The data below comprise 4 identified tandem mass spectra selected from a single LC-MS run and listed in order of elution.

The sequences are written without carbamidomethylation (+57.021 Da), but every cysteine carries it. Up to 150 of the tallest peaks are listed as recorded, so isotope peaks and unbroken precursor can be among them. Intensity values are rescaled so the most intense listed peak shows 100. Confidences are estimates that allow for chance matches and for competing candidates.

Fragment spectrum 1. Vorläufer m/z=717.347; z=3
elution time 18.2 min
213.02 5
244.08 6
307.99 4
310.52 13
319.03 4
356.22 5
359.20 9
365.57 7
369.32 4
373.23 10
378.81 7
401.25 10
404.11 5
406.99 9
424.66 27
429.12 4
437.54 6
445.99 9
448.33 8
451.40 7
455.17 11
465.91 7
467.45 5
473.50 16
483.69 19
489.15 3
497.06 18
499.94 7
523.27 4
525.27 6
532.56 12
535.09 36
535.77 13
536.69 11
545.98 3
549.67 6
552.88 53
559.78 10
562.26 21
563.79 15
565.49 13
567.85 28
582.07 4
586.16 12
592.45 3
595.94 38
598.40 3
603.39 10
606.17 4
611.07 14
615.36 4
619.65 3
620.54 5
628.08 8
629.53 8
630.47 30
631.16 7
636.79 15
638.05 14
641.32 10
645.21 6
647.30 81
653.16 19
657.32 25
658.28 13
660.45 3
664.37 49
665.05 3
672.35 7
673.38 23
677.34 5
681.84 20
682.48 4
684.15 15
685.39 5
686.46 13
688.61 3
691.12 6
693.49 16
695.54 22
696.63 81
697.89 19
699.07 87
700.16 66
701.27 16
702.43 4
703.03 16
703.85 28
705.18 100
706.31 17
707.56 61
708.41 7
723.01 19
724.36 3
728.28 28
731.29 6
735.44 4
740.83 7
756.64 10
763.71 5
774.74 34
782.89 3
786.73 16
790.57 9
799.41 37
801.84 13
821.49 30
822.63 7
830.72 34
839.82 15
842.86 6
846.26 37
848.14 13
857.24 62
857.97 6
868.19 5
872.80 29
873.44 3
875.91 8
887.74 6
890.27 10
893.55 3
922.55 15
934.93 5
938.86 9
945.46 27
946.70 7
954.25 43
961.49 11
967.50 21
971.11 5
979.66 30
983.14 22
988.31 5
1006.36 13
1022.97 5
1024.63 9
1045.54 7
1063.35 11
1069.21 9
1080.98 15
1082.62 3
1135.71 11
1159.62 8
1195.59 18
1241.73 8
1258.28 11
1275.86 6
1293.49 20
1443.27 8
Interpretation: EIYM[Oxidation]AAKNSGPDPSSNPSLR
Chance of being right: 99%
Monoisotopic mass: 2149.0110 Da
Matched intensity: 21%
Backbone bonds with an ion: 11 of 19
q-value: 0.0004
Protein match: Probable transcriptional regulatory protein C8U37_109109 (C8U37_109109, A0A2T5IKK8)
Organism: Trichococcus patagoniensis
Precursor neutral mass: 2149.019 Da
Labelled peaks: y5 (586.16) | y6 (673.38) | y8 (857.24) | y10²⁺ (535.77) | y11²⁺ (563.79) | y13²⁺ (664.37) | y14²⁺ (728.28) | y16²⁺ (799.41) | y17²⁺ (872.80) | y18²⁺ (954.25) | y18³⁺ (636.79) | b9 (1024.63) | b12 (1293.49) | b12²⁺ (647.30) | b15²⁺ (782.89) | b16²⁺ (839.82) | b6-H2O (677.34) | b19-H2O²⁺ (979.66)

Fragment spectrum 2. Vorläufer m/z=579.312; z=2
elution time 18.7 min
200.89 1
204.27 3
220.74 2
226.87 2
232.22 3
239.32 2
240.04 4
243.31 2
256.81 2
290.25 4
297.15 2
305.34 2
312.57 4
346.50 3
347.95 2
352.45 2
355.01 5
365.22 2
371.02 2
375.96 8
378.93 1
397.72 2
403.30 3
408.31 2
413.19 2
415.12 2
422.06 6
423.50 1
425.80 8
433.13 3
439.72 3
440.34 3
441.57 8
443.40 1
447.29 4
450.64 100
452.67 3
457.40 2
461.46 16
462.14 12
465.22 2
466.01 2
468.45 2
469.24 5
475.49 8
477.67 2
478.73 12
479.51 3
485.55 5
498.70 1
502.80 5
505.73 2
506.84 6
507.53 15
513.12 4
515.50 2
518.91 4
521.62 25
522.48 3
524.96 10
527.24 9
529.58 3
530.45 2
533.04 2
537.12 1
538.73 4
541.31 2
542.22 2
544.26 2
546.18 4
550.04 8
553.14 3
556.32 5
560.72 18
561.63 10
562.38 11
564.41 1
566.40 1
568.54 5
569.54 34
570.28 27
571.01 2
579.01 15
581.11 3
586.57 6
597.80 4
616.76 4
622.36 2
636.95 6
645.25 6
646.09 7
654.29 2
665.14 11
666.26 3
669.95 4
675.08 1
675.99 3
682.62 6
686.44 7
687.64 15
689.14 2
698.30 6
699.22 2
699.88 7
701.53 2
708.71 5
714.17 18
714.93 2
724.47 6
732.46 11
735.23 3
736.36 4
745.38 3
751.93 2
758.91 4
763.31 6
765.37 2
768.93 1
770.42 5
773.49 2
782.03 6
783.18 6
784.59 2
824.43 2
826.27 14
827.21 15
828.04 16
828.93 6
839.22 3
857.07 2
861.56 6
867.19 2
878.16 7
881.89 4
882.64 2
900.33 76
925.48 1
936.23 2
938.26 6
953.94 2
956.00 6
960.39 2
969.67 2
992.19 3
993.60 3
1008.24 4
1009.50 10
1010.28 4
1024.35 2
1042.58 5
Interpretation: GSLPAGTVVGDGK
Chance of being right: 98%
Monoisotopic mass: 1156.6088 Da
Matched intensity: 26%
Backbone bonds with an ion: 4 of 12
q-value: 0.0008
Protein match: PTS system mannose-specific EIIAB component (C8U37_10881, A0A2T5IL11)
Organism: Trichococcus patagoniensis
Precursor neutral mass: 1156.609 Da
Labelled peaks: y4 (375.96) | y8 (732.46) | y10 (900.33) | y10²⁺ (450.64) | y11²⁺ (507.53) | b3-H2O (240.04) | b6-H2O (465.22) | parent-H2O²⁺ (570.28)

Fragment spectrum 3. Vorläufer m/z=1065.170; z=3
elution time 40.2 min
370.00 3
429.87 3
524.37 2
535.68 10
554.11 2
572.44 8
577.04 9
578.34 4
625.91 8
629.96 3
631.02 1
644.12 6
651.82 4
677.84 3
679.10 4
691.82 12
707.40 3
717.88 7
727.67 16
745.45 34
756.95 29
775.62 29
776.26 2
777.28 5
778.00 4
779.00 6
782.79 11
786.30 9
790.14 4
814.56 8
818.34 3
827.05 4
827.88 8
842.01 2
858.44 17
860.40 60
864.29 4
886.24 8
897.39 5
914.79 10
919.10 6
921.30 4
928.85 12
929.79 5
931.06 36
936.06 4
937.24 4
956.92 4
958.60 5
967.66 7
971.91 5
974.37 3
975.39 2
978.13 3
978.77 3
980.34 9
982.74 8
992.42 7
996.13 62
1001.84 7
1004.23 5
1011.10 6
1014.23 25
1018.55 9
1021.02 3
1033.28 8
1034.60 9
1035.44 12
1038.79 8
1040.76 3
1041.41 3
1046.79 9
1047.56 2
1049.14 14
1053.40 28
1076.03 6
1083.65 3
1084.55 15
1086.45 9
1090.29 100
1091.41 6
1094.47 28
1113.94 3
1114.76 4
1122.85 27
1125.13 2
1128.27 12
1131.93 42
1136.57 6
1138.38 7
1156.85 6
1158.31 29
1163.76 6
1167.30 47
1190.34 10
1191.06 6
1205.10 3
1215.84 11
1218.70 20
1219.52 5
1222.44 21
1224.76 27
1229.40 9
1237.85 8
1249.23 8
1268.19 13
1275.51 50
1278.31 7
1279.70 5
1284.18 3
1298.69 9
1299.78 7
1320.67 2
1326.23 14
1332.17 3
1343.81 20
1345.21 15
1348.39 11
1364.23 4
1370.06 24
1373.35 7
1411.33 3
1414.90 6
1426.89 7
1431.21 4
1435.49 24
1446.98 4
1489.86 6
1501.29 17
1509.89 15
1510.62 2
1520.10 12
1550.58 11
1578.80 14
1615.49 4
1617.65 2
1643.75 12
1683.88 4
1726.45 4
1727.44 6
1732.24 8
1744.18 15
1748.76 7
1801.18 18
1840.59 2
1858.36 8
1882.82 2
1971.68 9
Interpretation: GASVEAEIGTVGGTEDGITGGIQYADPAECLR
Chance of being right: 90%
Monoisotopic mass: 3192.4881 Da
Matched intensity: 37%
Backbone bonds with an ion: 13 of 31
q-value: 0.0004
Protein match: Fructose-bisphosphate aldolase (C8U37_11733, A0A2T5IF45)
Organism: Trichococcus patagoniensis
Precursor neutral mass: 3192.488 Da
Labelled peaks: y4 (577.04) | y6 (745.45) | y7 (860.40) | y8 (931.06) | y9 (1094.47) | y10 (1222.44) | y14 (1550.58) | y19²⁺ (1033.28) | y21²⁺ (1090.29) | y23²⁺ (1190.34) | y25²⁺ (1275.51) | y29²⁺ (1489.86) | b7 (644.12) | b11 (1014.23) | b13 (1128.27) | b14 (1229.40) | b18 (1643.75) | b22 (1971.68) | b24²⁺ (1131.93) | b25²⁺ (1167.30) | b10-H2O (897.39) | b17-H2O²⁺ (756.95) | b31-H2O²⁺ (1501.29) | a9 (786.30)

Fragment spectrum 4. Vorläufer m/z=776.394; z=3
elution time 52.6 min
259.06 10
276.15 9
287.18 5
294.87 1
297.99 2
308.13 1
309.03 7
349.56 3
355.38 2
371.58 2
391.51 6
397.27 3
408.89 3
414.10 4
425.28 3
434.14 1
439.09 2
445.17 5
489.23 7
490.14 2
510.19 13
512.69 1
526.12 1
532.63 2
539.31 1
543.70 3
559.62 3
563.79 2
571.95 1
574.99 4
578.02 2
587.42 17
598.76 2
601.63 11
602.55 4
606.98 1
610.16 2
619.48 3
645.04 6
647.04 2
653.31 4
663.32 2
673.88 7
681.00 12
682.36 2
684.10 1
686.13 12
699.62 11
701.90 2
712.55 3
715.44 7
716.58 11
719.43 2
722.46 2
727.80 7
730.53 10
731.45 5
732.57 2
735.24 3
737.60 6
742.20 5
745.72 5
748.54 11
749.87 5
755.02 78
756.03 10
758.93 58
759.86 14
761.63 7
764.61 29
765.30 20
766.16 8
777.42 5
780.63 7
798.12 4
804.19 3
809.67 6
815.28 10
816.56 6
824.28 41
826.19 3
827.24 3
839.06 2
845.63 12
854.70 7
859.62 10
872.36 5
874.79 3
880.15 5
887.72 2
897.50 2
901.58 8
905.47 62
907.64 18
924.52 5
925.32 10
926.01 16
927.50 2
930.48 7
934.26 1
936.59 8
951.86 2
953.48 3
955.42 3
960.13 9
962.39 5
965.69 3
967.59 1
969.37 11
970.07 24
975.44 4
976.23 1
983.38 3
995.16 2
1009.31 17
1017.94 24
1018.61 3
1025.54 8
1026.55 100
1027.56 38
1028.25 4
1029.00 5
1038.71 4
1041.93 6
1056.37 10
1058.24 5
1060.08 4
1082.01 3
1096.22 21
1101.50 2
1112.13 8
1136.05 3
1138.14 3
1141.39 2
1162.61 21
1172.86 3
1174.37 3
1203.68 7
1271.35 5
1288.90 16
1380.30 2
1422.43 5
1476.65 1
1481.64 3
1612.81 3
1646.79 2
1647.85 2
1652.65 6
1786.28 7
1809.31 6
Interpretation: M[Oxidation]QNQYEDMVNELTLITKLK
Chance of being right: 99%
Monoisotopic mass: 2326.1549 Da
Matched intensity: 24%
Backbone bonds with an ion: 11 of 18
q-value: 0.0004
Protein match: LysR family transcriptional regulator (C8U37_12821, A0A2T5I9I6)
Organism: Trichococcus patagoniensis
Precursor neutral mass: 2326.160 Da
Labelled peaks: y4 (489.23) | y6 (715.44) | y7 (816.56) | y10 (1172.86) | y14²⁺ (824.28) | y15²⁺ (905.47) | y16²⁺ (969.37) | y17²⁺ (1026.55) | b2 (276.15) | b7 (925.32) | b8 (1056.37) | b11²⁺ (699.62) | b13 (1612.81) | b2-NH3 (259.06) | b5-H2O (663.32) | y4 isotope (490.14)

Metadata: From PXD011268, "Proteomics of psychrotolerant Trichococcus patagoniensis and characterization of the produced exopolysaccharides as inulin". Taxon: Trichococcus patagoniensis. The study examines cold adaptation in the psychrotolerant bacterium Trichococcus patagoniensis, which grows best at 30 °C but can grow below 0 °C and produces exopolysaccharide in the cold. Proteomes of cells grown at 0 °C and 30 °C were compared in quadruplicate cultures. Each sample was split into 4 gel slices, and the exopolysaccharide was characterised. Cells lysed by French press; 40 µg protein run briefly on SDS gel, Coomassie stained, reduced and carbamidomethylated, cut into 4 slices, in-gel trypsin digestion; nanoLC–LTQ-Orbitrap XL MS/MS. Cleaved with trypsin. Which fragmentation method? CID. Fragment masses are of low resolution, good to about 0.5 m/z.